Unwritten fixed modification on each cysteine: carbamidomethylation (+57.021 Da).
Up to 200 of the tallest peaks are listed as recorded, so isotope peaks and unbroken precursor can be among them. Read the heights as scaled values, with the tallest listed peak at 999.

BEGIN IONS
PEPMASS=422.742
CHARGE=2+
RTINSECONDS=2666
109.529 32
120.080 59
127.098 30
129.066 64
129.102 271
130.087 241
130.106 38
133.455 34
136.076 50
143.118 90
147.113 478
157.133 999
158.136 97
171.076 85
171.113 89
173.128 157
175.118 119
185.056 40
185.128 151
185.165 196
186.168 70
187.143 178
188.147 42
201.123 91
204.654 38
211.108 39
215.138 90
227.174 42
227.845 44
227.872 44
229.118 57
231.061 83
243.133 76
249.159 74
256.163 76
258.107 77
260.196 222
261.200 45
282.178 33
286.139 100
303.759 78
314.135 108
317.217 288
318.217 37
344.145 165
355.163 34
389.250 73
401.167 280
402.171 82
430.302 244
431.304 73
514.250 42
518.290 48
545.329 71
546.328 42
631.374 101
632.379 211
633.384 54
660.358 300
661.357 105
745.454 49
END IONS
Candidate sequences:
1. ALDDLGLK (near certain, 99%)
Calculated monoisotopic mass: 843.4702 Da
Share of listed intensity explained: 65%
Bond coverage: 6 of 7
Observed mass: 843.469 Da
Order not shown by the fragments: A1-L2
Assigned peaks:
- y1+, 147.113
- y2+, 260.196
- y3+, 317.217
- y4+, 430.302
- y5+, 545.329
- y6+, 660.358
- b2+, 185.128
- y1-H2O+, 129.102
- y1-NH3+, 130.087
- a2+, 157.133
- int(LG-CO), 143.118
- int(LG), 171.113
- int(LD-CO), 201.123
- int(LD), 229.118
- int(DD), 231.061
- int(DLG), 286.139
- int(LDD), 344.145
- int(DDLG), 401.167
- y1-H2O+ 13C, 130.106
- a2+ 13C, 158.136
- y2+ 13C, 261.200
- y3+ 13C, 318.217
- int(DDLG) 13C, 402.171
- y4+ 13C, 431.304
- y5+ 13C, 546.328
- y6+ 13C, 661.357

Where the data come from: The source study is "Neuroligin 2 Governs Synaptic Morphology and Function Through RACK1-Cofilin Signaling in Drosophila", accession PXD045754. organism=Drosophila melanogaster. The sample: extract: affinity pull-down. Cleaved with trypsin. The measurements used Q Exactive as the mass spectrometer and HCD for fragmentation.